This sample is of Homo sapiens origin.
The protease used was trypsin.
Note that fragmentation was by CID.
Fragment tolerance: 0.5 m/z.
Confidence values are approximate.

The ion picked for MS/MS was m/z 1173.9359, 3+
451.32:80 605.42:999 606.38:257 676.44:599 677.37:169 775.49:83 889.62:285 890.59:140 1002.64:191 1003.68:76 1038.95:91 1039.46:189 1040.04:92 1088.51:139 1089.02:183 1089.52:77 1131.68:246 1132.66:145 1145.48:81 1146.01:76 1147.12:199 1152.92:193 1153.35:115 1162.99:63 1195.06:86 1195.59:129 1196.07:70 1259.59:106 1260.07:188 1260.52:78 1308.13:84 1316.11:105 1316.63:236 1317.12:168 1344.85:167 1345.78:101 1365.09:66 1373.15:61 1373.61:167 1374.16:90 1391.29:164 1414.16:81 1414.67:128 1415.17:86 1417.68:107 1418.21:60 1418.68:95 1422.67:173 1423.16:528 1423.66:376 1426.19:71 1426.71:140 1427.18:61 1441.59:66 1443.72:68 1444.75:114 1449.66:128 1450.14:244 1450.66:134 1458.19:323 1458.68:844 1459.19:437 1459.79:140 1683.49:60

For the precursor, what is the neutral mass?
Multiplying (m/z − 1.00728) by 3 gives a neutral mass of 3518.786 Da.

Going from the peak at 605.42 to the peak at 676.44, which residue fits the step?
Peak-to-peak difference 71.02; matches alanine (A), residue mass 71.04.

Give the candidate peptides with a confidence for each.
#1 NHK(+304.21)EEM(+15.99)SQLTGQNSGDVNVEINVAPGK(+304.21) | 0.98

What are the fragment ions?
y1 +K(+304.21) = 451.32 | y3 +PG = 605.42 | y4 +A = 676.44 | y5 +V = 775.49 | y6 +N = 889.62 | y7 +I = 1002.64 | y8 +E = 1131.68 | y10 +NV = 1344.85 | y11 +V = 1443.72 | b9 = 1417.68 | b16^2 = 1039.46 | b17^2 +V = 1088.51 | b18^2 +N = 1145.48 | b19^2 +V = 1195.06 | b20^2 +E = 1260.07 | b21^2 +I = 1316.63 | b22^2 +N = 1373.61 | b23^2 +V = 1423.16 | b24^2 +A = 1458.68 | b23-NH3^2 or b23-H2O^2 = 1414.16 | y3 M+1 = 606.38 | y4 M+1 = 677.37 | y6 M+1 = 890.59 | y7 M+1 = 1003.68 | y8 M+1 = 1132.66 | y10 M+1 = 1345.78

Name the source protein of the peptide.
Keratin, type I cytoskeletal 9 (KRT9, P35527), residues 291 to 317.

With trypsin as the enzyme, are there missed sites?
missed=1; after K3.